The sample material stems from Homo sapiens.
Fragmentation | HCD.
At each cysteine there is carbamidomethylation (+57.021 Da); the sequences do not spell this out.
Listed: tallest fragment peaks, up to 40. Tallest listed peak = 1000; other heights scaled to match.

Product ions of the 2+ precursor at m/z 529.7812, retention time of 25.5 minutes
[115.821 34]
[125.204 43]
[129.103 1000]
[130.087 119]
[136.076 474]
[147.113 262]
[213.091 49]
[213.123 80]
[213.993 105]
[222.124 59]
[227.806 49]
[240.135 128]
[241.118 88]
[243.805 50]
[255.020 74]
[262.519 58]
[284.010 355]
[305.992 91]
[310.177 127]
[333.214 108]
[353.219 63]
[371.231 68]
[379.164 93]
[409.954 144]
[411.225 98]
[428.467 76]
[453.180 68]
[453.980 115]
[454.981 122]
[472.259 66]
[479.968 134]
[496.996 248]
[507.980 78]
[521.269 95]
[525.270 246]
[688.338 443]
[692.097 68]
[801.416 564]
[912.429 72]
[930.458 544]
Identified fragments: y1 at 147.113; y2 at 310.177; y3 at 411.225; y4 at 525.270; y5 at 688.338; y6 at 801.416; y7 at 930.458; b3 at 371.231; y1-18 at 129.103; y1-17 at 130.087; b2-18 at 240.135; b2-17 at 241.118; b3-18 at 353.219; p-17^2+ at 521.269; internal YNT at 379.164; immonium Y at 136.076
Ranked matches:
- KEIYNTYK [0.50]
- KELYNTYK [0.50]
These differ only by I and L, which have the same mass.
Neutral mass: 1057.548 Da